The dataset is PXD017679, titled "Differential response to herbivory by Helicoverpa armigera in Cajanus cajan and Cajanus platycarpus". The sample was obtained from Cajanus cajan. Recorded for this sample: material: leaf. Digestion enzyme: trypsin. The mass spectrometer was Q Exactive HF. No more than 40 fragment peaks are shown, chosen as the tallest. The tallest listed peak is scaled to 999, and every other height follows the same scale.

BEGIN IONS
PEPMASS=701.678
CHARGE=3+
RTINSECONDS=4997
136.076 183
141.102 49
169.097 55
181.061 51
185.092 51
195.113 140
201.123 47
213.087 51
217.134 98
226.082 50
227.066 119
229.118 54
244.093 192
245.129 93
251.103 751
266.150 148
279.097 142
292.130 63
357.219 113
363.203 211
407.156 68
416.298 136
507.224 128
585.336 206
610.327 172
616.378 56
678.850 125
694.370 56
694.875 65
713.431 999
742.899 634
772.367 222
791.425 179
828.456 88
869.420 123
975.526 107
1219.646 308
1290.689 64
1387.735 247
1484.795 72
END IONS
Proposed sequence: DYQDPPPAPFFDPAELRK
Match confidence: 0.99
Other candidates: none in contention
PTMs: none; Chemical formula: C98H139N23O29; Calculated mass: 2102.0109 Da; Share of listed intensity explained: 85%; Backbone bonds with an ion: 12 of 17; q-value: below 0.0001; From protein: Aquaporin PIP2-2 (KK1_010114, A0A151TV53); Location: 17-34; Protein's organism: Cajanus cajan; Order not fixed by the main ion series: D1-Y2, P9-F10, A14-E15, L16-K18
Fragment annotation: 416.30 [y3] | 616.38 [y5] | 713.43 [y6] | 357.22 [y6^2+] | 828.46 [y7] | 975.53 [y8] | 1219.65 [y10] | 610.33 [y10^2+] | 1290.69 [y11] | 1387.74 [y12] | 694.37 [y12^2+] | 1484.80 [y13] | 742.90 [y13^2+] | 791.43 [y14^2+] | 279.10 [b2] | 407.16 [b3] | 251.10 [a2] | 141.10 [PA-28 internal] | 169.10 [PA internal] | 185.09 [DP-28 internal] | 195.11 [PP internal] | 213.09 [DP internal] | 217.13 [PF-28 internal] | 244.09 [QD internal] | 245.13 [PF internal] | 266.15 [PPA internal] | 292.13 [YQ internal] | 363.20 [PPPA internal] | 507.22 [PFFD internal] | 136.08 [immonium Y] | 694.88 [y12^2+ iso1]